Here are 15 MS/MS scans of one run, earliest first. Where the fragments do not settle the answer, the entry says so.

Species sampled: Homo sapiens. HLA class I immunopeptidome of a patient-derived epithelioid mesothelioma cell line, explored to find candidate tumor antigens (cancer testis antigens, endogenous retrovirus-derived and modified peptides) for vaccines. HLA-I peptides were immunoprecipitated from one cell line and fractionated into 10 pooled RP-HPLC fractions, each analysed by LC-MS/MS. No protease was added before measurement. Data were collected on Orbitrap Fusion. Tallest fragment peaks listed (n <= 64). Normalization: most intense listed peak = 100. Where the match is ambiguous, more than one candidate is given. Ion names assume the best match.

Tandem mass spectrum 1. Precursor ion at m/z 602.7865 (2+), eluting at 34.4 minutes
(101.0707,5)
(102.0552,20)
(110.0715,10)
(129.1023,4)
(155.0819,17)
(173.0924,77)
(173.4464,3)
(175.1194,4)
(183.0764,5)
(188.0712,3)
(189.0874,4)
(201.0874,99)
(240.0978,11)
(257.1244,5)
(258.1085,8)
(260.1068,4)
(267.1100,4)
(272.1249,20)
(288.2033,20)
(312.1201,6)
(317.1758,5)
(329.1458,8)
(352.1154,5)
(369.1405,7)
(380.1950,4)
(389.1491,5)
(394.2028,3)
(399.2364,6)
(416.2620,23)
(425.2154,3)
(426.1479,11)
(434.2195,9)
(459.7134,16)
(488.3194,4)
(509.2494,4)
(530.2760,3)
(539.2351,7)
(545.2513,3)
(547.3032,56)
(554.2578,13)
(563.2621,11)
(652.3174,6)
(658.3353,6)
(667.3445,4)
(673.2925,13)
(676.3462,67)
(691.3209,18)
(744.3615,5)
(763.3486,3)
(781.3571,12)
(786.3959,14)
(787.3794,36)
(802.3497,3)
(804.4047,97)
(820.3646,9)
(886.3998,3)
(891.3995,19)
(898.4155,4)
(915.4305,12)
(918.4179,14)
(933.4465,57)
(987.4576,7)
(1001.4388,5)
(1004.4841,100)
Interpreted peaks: 288.2033 y2 +RI, 416.2620 y3 +Q, 547.3032 y4 +M, 676.3462 y5 +E, 804.4047 y6 +Q, 933.4465 y7 +E, 1004.4841 y8 +A, 201.0874 b2 +AE, 272.1249 b3 +A, 399.2364 y3-NH3, 530.2760 y4-NH3, 658.3353 y5-H2O, 786.3959 y6-H2O, 787.3794 y6-NH3, 915.4305 y7-H2O, 987.4576 y8-NH3, 183.0764 b2-H2O, 173.0924 a2, 240.0978 int(EQ-H2O), 258.1085 int(EQ), 260.1068 int(MQ), 329.1458 int(AEQ), 389.1491 int(QEM), 545.2513 int(EMQR), 101.0707 Imm-Q, 102.0552 Imm-E
Sequences that fit:
  AEAEQEMQRI 0.99

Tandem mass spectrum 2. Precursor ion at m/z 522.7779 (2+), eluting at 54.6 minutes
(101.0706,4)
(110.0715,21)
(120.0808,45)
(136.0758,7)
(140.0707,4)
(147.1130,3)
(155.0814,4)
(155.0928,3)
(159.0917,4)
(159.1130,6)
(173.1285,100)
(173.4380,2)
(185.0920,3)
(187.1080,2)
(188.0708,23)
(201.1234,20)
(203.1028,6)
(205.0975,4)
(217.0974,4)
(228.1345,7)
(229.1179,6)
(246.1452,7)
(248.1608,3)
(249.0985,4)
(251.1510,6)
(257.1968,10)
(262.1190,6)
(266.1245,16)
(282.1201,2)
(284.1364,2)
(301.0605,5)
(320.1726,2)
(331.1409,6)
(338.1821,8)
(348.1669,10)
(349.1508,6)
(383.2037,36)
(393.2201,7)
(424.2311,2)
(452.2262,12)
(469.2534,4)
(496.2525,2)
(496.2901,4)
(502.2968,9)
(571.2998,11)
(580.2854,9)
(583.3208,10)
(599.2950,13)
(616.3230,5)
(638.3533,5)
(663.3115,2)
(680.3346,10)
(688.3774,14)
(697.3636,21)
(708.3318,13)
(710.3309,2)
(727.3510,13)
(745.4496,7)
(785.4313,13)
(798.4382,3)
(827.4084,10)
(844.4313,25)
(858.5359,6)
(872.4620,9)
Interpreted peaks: 246.1452 y2 +QV, 383.2037 y3 +H, 496.2901 y4 +I, 583.3208 y5 +S, 697.3636 y6 +N, 844.4313 y7 +F, 201.1234 b2 +SL, 228.1345 y2-H2O, 229.1179 y2-NH3, 680.3346 y6-NH3, 827.4084 y7-NH3, 173.1285 a2, 251.1510 int(IH), 262.1190 int(FN), 266.1245 int(HQ), 320.1726 int(SIH-H2O), 331.1409 int(FNS-H2O), 338.1821 int(SIH), 349.1508 int(FNS), 452.2262 int(NSIH), 101.0706 Imm-Q, 110.0715 Imm-H, 120.0808 Imm-F
Sequences that fit:
  SLFNSIHQV 0.99

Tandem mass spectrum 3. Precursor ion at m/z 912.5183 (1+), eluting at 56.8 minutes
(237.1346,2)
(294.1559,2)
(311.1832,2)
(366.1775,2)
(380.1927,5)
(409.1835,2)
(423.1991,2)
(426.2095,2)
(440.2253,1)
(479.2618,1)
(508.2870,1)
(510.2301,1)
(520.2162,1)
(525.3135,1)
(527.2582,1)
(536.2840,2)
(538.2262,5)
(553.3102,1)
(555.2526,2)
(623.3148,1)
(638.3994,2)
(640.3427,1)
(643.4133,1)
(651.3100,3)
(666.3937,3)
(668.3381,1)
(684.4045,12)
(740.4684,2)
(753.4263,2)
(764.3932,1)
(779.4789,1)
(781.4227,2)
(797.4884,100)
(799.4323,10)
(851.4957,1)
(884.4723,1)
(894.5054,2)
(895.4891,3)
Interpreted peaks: 643.4133 y5, 740.4684 y6 +P, 797.4884 y7 +G, 426.2095 b4, 555.2526 b5 +E, 668.3381 b6 +I, 781.4227 b7 +L, 779.4789 y7-H2O, 409.1835 b4-NH3, 538.2262 b5-NH3, 651.3100 b6-NH3, 764.3932 b7-NH3, 527.2582 a5, 640.3427 a6, 753.4263 a7, 894.5054 precursor-H2O, 895.4891 precursor-NH3, 311.1832 int(GPR), 440.2253 int(GPRE)
Sequences that fit:
  DGPREILI 0.99

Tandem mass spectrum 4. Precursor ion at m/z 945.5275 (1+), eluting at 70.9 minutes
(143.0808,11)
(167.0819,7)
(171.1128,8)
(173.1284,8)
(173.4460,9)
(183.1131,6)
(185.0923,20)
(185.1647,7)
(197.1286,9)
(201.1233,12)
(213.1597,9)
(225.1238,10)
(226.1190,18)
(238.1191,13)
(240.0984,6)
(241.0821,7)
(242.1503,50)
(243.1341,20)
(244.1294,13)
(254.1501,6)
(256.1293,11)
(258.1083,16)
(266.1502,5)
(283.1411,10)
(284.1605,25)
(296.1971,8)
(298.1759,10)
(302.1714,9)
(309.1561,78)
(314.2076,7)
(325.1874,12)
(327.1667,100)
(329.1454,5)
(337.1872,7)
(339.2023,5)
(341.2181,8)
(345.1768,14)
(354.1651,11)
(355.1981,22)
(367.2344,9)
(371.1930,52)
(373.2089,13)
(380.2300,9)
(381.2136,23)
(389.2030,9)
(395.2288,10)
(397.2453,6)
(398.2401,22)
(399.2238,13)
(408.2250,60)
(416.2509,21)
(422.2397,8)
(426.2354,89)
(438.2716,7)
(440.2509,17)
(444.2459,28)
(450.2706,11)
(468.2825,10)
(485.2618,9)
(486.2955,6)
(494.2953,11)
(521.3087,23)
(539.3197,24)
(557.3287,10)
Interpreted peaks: 389.2030 y3 +QEL, 143.0808 b2 +AA, 244.1294 b3 +T, 345.1768 b4 +T, 444.2459 b5 +V, 557.3287 b6 +L, 243.1341 y2-H2O, 371.1930 y3-H2O, 485.2618 y4-NH3, 327.1667 b4-H2O, 426.2354 b5-H2O, 539.3197 b6-H2O, 416.2509 a5, 284.1605 int(TTV-H2O), 296.1971 int(TVL-H2O), 302.1714 int(TTV), 314.2076 int(TVL), 341.2181 int(VLQ), 373.2089 int(ATTV)
Sequences that fit:
  AATTVLQEL 0.90

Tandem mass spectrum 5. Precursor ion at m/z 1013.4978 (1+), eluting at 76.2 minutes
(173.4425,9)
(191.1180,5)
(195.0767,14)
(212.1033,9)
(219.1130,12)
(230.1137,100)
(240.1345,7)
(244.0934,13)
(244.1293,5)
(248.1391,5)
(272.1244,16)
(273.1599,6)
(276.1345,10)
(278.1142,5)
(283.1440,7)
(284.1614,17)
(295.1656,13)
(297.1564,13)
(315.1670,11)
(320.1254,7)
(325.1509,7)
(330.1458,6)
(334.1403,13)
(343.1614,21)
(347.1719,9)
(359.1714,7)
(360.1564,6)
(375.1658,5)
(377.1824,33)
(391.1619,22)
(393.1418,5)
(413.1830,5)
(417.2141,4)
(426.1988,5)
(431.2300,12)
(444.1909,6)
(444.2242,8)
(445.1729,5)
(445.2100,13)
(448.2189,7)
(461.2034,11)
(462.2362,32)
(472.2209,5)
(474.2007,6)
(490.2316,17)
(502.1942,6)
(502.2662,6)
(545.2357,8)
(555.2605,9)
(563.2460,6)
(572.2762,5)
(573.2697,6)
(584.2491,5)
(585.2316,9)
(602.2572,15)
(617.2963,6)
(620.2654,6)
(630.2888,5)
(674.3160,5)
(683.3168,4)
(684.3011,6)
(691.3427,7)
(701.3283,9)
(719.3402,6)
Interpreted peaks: 295.1656 y2 +YL, 230.1137 b2 +TQ, 377.1824 b3 +F, 448.2189 b4 +A, 563.2460 b5 +D, 620.2654 b6 +G, 719.3402 b7 +V, 545.2357 b5-H2O, 602.2572 b6-H2O, 701.3283 b7-H2O, 691.3427 a7, 244.0934 int(ADG), 272.1244 int(DGV), 334.1403 int(FAD), 343.1614 int(ADGV), 347.1719 int(QFA), 391.1619 int(FADG)
Sequences that fit:
  TQFADGVYL 0.95

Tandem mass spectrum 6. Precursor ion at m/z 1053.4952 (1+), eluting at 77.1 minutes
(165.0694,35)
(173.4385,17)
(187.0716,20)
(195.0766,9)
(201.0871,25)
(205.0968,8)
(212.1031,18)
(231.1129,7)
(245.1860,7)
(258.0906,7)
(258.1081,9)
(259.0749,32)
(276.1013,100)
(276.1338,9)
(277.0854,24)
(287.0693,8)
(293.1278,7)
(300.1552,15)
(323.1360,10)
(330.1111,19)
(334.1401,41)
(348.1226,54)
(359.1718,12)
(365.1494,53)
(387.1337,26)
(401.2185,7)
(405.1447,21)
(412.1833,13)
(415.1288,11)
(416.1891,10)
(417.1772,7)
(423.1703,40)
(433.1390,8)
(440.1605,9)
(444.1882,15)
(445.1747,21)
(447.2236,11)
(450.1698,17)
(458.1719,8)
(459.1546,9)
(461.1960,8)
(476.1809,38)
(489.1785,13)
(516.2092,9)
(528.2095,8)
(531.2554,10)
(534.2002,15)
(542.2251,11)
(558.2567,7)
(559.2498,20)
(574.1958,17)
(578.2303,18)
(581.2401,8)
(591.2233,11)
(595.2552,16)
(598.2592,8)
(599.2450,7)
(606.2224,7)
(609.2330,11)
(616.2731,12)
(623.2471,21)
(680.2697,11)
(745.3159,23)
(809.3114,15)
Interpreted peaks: 245.1860 y2 +LL, 201.0871 b2 +AE, 348.1226 b3 +M(ox), 476.1809 b4 +Q, 623.2471 b5 +F, 680.2697 b6 +G, 809.3114 b7 +E, 412.1833 b4-CH4SO, 458.1719 b4-H2O, 459.1546 b4-NH3, 559.2498 b5-CH4SO, 606.2224 b5-NH3, 616.2731 b6-CH4SO, 745.3159 b7-CH4SO, 595.2552 a5
Sequences that fit:
  AEM(ox)QFGELL 0.90

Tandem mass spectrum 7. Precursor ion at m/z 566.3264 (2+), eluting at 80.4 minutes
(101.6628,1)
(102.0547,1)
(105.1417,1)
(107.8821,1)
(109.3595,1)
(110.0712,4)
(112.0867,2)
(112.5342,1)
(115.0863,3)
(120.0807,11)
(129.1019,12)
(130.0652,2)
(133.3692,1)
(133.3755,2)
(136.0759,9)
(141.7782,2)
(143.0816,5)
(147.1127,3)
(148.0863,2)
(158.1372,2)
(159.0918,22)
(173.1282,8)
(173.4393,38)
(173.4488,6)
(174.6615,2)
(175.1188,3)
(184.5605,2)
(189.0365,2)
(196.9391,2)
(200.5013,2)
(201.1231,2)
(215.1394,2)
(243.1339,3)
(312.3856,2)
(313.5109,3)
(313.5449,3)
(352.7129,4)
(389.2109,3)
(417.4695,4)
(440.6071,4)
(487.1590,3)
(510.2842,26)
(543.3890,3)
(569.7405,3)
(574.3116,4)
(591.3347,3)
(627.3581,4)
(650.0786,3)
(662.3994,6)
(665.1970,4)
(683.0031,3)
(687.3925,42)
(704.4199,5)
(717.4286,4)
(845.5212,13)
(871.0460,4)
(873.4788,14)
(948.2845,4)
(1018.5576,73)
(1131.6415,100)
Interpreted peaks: -
Sequences that fit: unidentified

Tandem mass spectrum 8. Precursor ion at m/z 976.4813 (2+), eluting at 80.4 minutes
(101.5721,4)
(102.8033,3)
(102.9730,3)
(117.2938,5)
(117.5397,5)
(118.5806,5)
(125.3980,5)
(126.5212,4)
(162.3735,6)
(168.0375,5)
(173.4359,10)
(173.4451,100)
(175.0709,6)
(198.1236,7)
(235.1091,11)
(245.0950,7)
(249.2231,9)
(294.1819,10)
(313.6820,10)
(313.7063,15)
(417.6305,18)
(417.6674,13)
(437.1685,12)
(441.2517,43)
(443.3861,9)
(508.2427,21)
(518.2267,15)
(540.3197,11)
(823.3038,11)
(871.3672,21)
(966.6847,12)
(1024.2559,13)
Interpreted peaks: -
Sequences that fit: unassigned

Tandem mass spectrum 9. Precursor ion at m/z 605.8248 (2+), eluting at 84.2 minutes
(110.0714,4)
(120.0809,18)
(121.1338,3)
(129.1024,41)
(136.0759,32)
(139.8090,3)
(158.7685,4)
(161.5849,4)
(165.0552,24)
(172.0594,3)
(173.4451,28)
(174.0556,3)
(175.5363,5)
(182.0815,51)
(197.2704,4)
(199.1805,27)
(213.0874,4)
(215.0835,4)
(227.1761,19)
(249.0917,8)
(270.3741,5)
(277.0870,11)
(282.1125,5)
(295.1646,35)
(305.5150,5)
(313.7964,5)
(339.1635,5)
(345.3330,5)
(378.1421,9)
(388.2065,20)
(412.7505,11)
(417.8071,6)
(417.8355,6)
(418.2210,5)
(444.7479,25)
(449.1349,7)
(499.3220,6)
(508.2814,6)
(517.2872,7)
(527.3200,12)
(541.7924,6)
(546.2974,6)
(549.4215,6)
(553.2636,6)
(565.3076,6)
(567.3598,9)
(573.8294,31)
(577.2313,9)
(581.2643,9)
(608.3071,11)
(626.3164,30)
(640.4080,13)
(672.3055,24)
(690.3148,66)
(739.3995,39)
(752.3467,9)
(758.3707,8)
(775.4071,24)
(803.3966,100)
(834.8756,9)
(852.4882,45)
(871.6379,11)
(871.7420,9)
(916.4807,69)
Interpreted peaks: -
Sequences that fit: unassigned

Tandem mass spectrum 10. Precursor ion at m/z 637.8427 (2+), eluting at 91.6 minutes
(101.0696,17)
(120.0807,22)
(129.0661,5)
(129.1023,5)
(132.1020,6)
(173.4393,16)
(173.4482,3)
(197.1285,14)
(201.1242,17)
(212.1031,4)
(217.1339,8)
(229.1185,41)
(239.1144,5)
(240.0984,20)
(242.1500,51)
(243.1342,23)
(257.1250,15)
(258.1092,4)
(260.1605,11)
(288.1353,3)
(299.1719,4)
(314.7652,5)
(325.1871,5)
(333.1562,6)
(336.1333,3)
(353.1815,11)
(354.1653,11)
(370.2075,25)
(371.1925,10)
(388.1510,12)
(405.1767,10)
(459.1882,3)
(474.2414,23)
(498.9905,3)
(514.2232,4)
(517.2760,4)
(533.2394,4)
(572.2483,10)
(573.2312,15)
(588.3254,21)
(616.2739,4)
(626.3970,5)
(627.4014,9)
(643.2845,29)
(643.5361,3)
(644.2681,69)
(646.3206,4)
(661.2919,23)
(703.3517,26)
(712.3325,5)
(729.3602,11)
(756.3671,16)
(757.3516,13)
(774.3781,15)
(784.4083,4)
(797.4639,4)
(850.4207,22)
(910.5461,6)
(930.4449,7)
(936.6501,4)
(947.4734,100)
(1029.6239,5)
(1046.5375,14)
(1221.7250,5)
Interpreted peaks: 132.1020 y1 +I, 260.1605 y2 +Q, 258.1092 b2 +QE, 405.1767 b3 +F, 661.2919 b6 +ANA, 774.3781 b7 +I, 242.1500 y2-H2O, 243.1342 y2-NH3, 370.2075 y3-H2O, 371.1925 y3-NH3, 240.0984 b2-H2O, 388.1510 b3-NH3, 459.1882 b4-NH3, 572.2483 b5-H2O, 573.2312 b5-NH3, 643.2845 b6-H2O, 644.2681 b6-NH3, 756.3671 b7-H2O, 757.3516 b7-NH3, 101.0696 a1, 257.1250 int(ANA), 299.1719 int(NAI), 333.1562 int(FAN), 120.0807 Imm-F
Sequences that fit:
  QEFANAILQQI 0.99
Likely also present: VEVPFDLHRY, 2+, precursor 637.83. Ions: 229.1185 b2, 588.3254 y4, 703.3517 y5, 850.4207 y6, 947.4734 y7, 1046.5375 y8

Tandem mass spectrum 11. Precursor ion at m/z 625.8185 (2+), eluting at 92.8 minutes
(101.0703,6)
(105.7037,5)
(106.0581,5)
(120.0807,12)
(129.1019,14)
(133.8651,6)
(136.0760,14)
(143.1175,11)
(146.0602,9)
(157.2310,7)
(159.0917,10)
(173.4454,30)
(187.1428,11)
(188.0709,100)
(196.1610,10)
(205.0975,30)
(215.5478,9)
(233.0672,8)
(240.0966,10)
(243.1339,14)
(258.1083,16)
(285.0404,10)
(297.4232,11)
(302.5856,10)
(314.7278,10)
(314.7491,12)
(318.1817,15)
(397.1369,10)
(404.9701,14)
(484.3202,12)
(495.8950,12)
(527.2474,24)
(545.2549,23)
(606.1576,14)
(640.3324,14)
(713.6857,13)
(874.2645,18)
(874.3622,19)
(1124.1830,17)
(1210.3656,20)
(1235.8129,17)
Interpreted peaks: -
Sequences that fit: no confident match

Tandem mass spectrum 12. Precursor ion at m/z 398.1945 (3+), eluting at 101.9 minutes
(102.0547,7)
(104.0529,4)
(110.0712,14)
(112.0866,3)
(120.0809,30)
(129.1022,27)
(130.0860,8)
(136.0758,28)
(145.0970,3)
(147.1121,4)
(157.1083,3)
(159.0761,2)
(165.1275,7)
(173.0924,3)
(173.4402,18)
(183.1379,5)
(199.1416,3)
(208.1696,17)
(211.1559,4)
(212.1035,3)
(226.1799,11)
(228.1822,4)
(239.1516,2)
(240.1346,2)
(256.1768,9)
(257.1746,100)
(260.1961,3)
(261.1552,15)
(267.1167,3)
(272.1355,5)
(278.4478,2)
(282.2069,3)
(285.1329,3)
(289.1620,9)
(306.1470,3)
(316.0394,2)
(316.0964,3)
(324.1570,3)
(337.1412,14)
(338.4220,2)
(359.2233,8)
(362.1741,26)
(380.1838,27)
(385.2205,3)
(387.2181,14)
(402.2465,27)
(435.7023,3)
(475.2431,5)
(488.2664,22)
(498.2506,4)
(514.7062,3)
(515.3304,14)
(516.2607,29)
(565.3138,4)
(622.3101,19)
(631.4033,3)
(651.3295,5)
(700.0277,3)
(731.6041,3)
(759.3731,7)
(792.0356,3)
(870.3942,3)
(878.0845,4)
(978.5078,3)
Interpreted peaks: 289.1620 y2 +NR, 475.2431 y3 +W, 622.3101 y4 +F, 759.3731 y5 +H, 380.1838 y5++, 159.0761 b2 +SA, 306.1470 b3 +F, 157.1083 y1-H2O, 272.1355 y2-NH3, 870.3942 y6-NH3, 435.7023 y6-NH3++, 110.0712 Imm-H, 112.0866 Imm-R-NH3, 120.0809 Imm-F
Sequences that fit:
  SAFQHFWNR 0.98

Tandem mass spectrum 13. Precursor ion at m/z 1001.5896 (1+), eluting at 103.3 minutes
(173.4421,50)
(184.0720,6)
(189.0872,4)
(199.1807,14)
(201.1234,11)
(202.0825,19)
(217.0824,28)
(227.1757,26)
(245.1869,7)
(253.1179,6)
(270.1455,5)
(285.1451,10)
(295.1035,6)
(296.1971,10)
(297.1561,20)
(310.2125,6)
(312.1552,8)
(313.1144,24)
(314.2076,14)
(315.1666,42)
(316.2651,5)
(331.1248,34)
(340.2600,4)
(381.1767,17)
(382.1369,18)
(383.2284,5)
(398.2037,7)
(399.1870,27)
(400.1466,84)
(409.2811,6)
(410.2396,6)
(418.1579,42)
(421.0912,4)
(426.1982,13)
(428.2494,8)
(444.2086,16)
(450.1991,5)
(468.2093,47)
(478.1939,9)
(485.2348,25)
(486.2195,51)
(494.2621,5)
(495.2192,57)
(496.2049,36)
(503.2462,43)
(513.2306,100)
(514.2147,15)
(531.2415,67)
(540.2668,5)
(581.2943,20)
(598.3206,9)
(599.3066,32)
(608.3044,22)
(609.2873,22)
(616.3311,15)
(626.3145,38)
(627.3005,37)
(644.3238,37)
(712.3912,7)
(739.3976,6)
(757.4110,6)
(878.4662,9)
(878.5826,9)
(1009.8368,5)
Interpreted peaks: 245.1869 y2 +LL, 217.0824 b2 +SE, 331.1248 b3 +N, 418.1579 b4 +S, 531.2415 b5 +L, 644.3238 b6 +I, 757.4110 b7 +I, 227.1757 y2-H2O, 340.2600 y3-H2O, 400.1466 b4-H2O, 513.2306 b5-H2O, 514.2147 b5-NH3, 626.3145 b6-H2O, 627.3005 b6-NH3, 739.3976 b7-H2O, 189.0872 a2, 503.2462 a5, 616.3311 a6, 296.1971 int(SLI-H2O), 297.1561 int(NSL-H2O), 314.2076 int(SLI), 315.1666 int(NSL), 428.2494 int(NSLI), 444.2086 int(ENSL)
Sequences that fit:
  SENSLIILL 0.95

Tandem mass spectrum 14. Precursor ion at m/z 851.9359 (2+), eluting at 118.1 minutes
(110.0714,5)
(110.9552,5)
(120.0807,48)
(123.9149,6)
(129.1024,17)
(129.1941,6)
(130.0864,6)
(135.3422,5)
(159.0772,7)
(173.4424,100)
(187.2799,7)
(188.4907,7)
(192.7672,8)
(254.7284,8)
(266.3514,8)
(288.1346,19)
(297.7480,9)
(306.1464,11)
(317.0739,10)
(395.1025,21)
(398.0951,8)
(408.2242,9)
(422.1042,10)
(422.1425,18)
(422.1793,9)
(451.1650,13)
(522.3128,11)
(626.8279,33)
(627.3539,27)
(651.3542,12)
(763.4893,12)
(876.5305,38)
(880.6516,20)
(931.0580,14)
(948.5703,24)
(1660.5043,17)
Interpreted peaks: -
Sequences that fit: no peptide assigned

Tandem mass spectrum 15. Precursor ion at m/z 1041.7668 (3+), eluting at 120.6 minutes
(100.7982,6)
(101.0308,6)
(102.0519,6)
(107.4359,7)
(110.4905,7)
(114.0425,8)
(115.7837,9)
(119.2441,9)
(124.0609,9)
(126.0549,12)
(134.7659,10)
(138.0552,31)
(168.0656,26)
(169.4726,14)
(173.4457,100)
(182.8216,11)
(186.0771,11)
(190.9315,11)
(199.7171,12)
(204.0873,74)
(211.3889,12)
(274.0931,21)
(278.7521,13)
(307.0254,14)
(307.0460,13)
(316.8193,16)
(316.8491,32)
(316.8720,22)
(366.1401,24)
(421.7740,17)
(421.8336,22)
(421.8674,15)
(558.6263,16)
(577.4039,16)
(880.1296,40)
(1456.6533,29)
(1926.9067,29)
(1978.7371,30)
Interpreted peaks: -
Sequences that fit: unassigned